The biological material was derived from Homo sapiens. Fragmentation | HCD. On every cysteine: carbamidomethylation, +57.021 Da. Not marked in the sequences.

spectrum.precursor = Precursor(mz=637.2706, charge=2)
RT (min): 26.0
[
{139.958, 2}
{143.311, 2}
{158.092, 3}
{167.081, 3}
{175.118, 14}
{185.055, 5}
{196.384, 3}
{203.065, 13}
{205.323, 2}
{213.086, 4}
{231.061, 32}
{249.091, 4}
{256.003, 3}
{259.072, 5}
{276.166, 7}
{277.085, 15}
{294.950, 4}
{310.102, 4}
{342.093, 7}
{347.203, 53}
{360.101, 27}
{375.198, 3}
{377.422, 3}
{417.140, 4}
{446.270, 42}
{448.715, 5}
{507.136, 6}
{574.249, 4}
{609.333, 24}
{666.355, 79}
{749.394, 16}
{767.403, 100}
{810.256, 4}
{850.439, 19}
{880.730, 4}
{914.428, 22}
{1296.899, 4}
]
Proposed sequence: DDEM[+15.9949]TGYVATR (high, 99%)
Elemental formula: C51H80N14O22S; Calculated mass: 1272.5292 Da; Explained intensity: 87%; Bond coverage: 9 of 10; Source protein: Mitogen-activated protein kinase 14 (MAPK14, Q16539); Location: 176-186; Protein's organism: Homo sapiens; Order taken from the database: none
What each peak is: 767.40 [y7], 666.36 [y6], 347.20 [y3], 446.27 [y4], 231.06 [b2], 360.10 [b3], 609.33 [y5], 850.44 [y8-CH4SO], 749.39 [y7-H2O], 277.09 [internal EM[+15.9949]], 175.12 [y1], 203.07 [a2], 276.17 [y2], 342.09 [b3-H2O], 507.14 [b4], 259.07 [internal EM[+15.9949]-H2O], 448.72 [y8-H2O++], 249.09 [internal M[+15.9949]T], 810.26 [b7-H2O], 375.20 [y7-H2O++], 158.09 [y1-NH3]